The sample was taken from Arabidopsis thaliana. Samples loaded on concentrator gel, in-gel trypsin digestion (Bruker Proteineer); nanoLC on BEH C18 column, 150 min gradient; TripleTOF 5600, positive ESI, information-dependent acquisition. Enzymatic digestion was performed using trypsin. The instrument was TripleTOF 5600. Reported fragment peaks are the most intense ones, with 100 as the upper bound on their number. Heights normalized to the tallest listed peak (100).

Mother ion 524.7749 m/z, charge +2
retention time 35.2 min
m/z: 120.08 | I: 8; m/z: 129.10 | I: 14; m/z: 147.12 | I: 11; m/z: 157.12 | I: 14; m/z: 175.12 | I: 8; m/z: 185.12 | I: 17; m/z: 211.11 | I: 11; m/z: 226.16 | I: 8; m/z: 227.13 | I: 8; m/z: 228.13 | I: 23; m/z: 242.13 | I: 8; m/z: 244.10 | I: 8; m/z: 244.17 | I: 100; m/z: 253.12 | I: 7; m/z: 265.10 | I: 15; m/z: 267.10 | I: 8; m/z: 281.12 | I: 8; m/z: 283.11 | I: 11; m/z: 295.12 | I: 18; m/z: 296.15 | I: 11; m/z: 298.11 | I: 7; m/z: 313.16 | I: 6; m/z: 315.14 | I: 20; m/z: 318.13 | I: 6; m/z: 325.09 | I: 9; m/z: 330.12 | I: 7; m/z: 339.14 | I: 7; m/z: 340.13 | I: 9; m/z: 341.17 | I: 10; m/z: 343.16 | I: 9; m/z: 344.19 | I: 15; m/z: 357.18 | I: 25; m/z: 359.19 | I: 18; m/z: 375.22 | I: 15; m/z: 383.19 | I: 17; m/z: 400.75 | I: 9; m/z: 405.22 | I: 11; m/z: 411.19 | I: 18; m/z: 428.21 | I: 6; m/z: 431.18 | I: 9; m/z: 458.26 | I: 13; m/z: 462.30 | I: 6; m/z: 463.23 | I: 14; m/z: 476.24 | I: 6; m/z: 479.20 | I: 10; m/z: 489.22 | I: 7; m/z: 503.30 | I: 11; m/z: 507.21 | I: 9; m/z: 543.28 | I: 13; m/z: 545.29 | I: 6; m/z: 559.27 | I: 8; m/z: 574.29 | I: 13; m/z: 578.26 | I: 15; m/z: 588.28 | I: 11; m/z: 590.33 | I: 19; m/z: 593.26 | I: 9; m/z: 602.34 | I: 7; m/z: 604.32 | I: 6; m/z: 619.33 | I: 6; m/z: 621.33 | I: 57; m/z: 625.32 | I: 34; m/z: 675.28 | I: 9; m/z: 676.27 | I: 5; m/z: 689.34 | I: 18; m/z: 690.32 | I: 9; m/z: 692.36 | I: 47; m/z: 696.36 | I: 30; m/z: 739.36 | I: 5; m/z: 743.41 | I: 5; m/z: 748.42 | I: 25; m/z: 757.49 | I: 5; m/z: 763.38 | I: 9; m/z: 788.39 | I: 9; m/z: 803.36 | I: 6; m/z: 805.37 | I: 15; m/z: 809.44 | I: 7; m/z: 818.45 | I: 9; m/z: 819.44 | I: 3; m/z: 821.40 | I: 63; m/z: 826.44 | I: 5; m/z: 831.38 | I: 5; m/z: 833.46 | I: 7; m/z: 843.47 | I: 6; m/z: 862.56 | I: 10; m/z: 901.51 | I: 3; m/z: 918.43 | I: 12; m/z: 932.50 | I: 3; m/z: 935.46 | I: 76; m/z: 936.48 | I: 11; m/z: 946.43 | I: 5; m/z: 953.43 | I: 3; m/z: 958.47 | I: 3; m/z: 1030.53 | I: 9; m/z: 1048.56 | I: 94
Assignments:
244.17 → y2
359.19 → y3
458.26 → y4
621.33 → y5
692.36 → y6
821.40 → y7
935.46 → y8
228.13 → b2
357.18 → b3
428.21 → b4
805.37 → b7
226.16 → y2-H2O
918.43 → y8-NH3
211.11 → b2-NH3
411.19 → b4-NH3
Proposed sequence: INEAYVDPK (99%)
PTMs: none; Elemental formula: C47H73N11O16; Monoisotopic mass: 1047.5237 Da; Precursor mass error: +11.0 ppm; Intensity explained: 36%; Observed mass: 1047.535 Da; Order not shown by the fragments: P8-K9